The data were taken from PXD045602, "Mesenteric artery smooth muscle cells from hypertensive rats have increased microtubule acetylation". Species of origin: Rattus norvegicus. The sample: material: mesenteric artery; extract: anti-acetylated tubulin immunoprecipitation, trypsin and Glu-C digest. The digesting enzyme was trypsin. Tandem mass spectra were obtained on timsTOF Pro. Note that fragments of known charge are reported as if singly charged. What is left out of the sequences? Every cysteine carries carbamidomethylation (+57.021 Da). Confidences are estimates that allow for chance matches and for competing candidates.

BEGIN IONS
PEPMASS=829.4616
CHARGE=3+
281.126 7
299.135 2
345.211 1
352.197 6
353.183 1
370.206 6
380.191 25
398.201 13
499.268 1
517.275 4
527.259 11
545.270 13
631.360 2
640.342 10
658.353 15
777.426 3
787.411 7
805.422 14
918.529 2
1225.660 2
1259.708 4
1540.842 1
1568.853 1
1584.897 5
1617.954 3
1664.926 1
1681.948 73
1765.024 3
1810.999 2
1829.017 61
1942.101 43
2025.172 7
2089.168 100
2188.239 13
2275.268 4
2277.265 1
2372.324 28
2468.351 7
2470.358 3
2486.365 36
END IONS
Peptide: GGPSVFIFPPNIKDVLM[Oxidation]ISLTPK
Probability correct: 0.99
Also possible: none
Modifications: oxidation on M17 | Elemental formula: C117H188N26O31S | Monoisotopic mass: 2485.3655 Da | Backbone bonds with an ion: 10 of 22 | Observed mass: 2485.363 Da | Peptide ends: one end was not made by the enzyme
Annotation: [(281.126, "b4-H2O"), (299.135, "b4"), (345.211, "y3"), (370.206, "a5"), (380.191, "b5-H2O"), (398.201, "b5"), (517.275, "a6"), (527.259, "b6-H2O"), (545.270, "b6"), (640.342, "b7-H2O"), (658.353, "b7"), (777.426, "a8"), (787.411, "b8-H2O"), (805.422, "b8"), (918.529, "y8"), (1540.842, "a15"), (1568.853, "b15"), (1584.897, "y14"), (1617.954, "y15-CH4SO"), (1765.024, "y16-CH4SO"), (1810.999, "y16-H2O"), (1829.017, "y16"), (1942.101, "y17"), (2025.172, "y18-CH4SO"), (2089.168, "y18"), (2188.239, "y19"), (2275.268, "y20"), (2372.324, "y21"), (2486.365, "prec")]